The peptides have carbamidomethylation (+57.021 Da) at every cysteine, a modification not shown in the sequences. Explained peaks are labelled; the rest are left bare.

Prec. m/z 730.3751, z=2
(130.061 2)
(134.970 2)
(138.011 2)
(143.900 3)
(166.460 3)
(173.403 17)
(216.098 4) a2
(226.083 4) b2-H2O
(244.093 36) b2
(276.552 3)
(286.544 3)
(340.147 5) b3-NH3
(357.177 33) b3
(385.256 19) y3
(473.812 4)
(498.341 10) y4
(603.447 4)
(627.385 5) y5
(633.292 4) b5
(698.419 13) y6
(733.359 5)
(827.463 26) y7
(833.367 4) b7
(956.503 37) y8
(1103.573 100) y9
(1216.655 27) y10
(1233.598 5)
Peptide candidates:
1. NEIFEEAELPLR - near certain
PTMs: none
Chemical formula: C65H102N16O22
Precursor error: +0.1 ppm
Bond coverage: 8 of 11
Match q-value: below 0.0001
Source protein: Serine--tRNA ligase (serS, A0A0D8FR43)
Residues the ladder does not order: N1-E2, P10-R12

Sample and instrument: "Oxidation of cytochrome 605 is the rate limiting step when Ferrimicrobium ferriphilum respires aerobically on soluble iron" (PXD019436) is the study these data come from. Sample from Ferrimicrobium acidiphilum DSM 19497. Sample details: strain: DSM 19497; material: cells. Peptides were produced with trypsin as the protease. Setup: Orbitrap Fusion, HCD.